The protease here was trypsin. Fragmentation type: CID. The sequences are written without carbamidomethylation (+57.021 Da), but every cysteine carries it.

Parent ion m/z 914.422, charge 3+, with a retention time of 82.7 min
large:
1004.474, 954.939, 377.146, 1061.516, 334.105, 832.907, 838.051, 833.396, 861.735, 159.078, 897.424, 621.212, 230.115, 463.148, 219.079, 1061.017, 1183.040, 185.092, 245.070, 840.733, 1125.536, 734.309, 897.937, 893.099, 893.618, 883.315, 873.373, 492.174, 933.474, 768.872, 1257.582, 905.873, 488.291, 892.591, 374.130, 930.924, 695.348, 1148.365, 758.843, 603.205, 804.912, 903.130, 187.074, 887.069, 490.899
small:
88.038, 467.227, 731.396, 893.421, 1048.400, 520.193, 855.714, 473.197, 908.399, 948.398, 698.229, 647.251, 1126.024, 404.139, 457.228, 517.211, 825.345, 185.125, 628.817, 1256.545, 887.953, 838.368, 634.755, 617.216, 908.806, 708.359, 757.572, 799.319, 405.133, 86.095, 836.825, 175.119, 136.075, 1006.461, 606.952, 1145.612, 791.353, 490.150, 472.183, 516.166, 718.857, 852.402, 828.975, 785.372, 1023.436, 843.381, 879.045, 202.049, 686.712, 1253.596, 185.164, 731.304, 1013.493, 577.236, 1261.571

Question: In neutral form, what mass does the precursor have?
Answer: Mass (neutral) 2740.244 Da, computed as (m/z − 1.00728) × 3.

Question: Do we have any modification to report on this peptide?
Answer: Yes: oxidation on M4.

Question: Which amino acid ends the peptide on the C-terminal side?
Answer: R, that is, arginine.

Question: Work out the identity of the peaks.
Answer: {"y1": 175.119, "y4": 488.291, "y6": 731.396, "y8": 933.474, "y8^2+": 467.227, "y10": 1145.612, "y12^2+": 695.348, "y13^2+": 768.872, "y15^2+": 832.907, "y16^2+": 897.424, "y17^2+": 954.939, "y18^2+": 1004.474, "y19^2+": 1061.017, "y20^2+": 1125.536, "y21^2+": 1183.040, "y22^3+": 838.051, "b2": 159.078, "b3": 230.115, "b4": 377.146, "b5": 492.174, "b6": 621.212, "b7": 734.309, "b9": 948.398, "y11-H2O^2+": 628.817, "b6-H2O": 603.205, "precursor-H2O^3+": 908.399, "AM[Oxidation]D internal": 334.105, "DELV internal": 457.228, "AM[Oxidation]DE internal": 463.148, "immonium L/I": 86.095, "immonium D": 88.038, "y19^2+ 13C": 1061.516}

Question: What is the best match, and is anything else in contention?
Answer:
1. SAAM[Oxidation]DELVDEGAFDEVLSDKDAIER, 99%